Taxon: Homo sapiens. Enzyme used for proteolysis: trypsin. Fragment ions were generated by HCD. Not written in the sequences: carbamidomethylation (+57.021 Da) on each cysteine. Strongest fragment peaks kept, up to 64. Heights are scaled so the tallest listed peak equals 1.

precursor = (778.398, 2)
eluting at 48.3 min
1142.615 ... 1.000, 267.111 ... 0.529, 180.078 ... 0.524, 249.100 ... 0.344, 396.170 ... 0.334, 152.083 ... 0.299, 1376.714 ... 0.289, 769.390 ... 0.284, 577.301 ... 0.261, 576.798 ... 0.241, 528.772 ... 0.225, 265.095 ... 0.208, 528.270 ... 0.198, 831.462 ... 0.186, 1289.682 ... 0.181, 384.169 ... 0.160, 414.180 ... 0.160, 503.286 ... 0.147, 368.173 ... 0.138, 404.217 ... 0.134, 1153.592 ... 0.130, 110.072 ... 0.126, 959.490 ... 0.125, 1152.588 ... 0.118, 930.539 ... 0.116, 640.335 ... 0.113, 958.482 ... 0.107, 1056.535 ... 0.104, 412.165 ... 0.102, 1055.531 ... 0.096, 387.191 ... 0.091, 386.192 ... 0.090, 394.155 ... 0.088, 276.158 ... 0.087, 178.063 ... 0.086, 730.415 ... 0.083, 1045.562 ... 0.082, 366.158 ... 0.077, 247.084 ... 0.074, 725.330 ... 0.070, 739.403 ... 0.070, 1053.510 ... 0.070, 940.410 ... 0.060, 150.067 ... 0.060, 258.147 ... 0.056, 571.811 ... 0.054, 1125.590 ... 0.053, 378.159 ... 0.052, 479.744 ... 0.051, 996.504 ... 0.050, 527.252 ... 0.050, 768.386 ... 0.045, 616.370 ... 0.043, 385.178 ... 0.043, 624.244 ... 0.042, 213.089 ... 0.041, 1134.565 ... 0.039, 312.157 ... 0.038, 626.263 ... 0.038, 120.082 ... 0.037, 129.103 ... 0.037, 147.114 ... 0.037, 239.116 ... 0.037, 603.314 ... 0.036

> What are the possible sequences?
{"(ac)-HSFPDVTNIVQEK": "99%"}

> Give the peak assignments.
mz,ion
147.114,y1
276.158,y2
404.217,y3
503.286,y4
616.370,y5
730.415,y6
831.462,y7
930.539,y8
1045.562,y9
1142.615,y10
571.811,y10(2+)
1289.682,y11
1376.714,y12
180.078,b1
267.111,b2
414.180,b3
626.263,b5
725.330,b6
1053.510,b9
527.252,b9(2+)
576.798,b10(2+)
129.103,y1-H2O
258.147,y2-H2O
387.191,y3-NH3
1125.590,y10-NH3
249.100,b2-H2O
396.170,b3-H2O
1134.565,b10-H2O
152.083,a1
239.116,a2
769.390,precursor-H2O(2+)
213.089,internal PD
312.157,internal PDV
640.335,internal PDVTNI
110.072,immonium H
120.082,immonium F
577.301,b10(2+)+i